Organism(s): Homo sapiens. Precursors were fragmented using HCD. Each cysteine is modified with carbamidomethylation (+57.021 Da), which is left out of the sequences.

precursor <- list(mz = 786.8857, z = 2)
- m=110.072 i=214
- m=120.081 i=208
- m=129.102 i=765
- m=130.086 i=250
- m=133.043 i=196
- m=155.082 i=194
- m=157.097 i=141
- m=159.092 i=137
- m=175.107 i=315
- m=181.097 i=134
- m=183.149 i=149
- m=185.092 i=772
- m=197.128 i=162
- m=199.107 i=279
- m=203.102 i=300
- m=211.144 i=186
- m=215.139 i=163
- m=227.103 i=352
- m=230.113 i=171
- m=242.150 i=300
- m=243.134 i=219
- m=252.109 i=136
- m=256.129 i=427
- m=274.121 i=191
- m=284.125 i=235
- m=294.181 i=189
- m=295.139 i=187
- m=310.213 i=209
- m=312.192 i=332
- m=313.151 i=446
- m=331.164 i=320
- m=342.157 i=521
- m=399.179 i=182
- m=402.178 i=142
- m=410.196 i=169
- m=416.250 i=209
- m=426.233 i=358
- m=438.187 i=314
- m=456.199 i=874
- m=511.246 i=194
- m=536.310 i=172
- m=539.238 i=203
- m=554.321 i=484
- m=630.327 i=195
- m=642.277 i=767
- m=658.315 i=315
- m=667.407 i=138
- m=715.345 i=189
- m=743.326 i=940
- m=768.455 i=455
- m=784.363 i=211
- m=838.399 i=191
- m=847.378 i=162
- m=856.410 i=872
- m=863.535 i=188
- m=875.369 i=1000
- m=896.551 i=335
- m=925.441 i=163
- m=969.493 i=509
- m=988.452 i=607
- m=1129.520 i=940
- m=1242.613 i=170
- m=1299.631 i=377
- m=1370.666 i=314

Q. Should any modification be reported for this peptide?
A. No, none to report.

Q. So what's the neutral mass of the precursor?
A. Take the m/z, subtract 1.00728, multiply what remains by 2, and you get 1571.757 Da.

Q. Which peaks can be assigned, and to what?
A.
| m/z | ion |
|---|---|
| 342.16 | y2 |
| 399.18 | y3 |
| 456.20 | y4 |
| 642.28 | y5 |
| 743.33 | y6 |
| 856.41 | y7 |
| 969.49 | y8 |
| 1129.52 | y9 |
| 1242.61 | y10 |
| 1299.63 | y11 |
| 1370.67 | y12 |
| 203.10 | b2 |
| 331.16 | b4 |
| 438.19 | y4-H2O |
| 838.40 | y7-H2O |
| 185.09 | b2-H2O |
| 256.13 | b3-H2O |
| 313.15 | b4-H2O |
| 426.23 | b5-H2O |
| 175.11 | a2 |
| 197.13 | int(LT-H2O) |
| 215.14 | int(LT) |
| 230.11 | int(TAG) |
| 242.15 | int(AGL) |
| 252.11 | int(GGH) |
| 274.12 | int(LC) |
| 402.18 | int(AGLC) |
| 110.07 | imm H |
| 133.04 | imm C(cam) |
| 159.09 | imm W |

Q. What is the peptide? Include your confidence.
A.
- TTAGLCLLTWGGHW (prob. 99%)

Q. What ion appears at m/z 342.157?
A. You are looking at y2 at m/z 342.157, which corresponds to the last 2 residues (HW), charge 1+.